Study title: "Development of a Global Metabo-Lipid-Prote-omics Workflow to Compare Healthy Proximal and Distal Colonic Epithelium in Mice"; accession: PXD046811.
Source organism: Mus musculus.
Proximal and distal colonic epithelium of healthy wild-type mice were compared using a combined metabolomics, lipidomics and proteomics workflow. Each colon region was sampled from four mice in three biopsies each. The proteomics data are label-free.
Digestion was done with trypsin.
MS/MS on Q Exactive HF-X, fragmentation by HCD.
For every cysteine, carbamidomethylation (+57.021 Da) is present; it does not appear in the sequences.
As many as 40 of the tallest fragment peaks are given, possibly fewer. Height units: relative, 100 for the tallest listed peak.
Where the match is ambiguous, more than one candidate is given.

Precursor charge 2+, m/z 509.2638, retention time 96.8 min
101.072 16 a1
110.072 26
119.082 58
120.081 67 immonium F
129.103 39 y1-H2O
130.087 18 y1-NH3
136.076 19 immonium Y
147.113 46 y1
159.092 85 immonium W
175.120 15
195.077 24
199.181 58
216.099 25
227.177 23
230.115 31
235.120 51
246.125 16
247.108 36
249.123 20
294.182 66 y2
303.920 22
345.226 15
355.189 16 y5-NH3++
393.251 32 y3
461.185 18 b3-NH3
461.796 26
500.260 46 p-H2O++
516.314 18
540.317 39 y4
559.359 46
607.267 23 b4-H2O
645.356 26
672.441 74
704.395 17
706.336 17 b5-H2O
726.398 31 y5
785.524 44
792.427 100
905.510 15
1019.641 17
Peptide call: QYWFVFK (confident)
Calculated monoisotopic mass: 1016.5120 Da
Intensity explained: 42%
Backbone bonds with an ion: 5 of 6
Protein match: Fermitin family homolog 1 (Fermt1, P59113)
Protein positions: 391-397
Organism: Mus musculus
Observed mass: 1016.513 Da
Likely interfering peptide: TQEFPHILTLIGR/3 at m/z 508.96, with y1 175.12, b2 230.12, y3 345.23, y5 559.36, y6 672.44, y7 785.52, y9 1019.64